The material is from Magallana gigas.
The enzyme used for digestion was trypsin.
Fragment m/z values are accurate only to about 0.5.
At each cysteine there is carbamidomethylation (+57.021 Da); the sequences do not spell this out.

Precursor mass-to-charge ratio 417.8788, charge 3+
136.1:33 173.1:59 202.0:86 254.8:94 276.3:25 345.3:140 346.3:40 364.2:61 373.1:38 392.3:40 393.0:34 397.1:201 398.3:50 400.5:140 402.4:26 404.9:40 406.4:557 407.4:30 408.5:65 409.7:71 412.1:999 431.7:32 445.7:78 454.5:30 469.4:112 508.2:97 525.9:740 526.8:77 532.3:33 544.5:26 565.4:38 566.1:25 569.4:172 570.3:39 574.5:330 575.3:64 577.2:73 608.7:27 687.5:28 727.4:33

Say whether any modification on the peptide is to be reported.
None.

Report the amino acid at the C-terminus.
K = lysine.

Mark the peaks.
y3+ +PTK at 345.3, y4+ +Y at 508.2, y4++ at 254.8, y8++ at 469.4, y9++ +L at 525.9, y10++ +S at 569.4, b2+ +NS at 202.0, precursor-H2O+++ at 412.1, imm. Y at 136.1

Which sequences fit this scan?
NSLKDGEYPTK (0.99)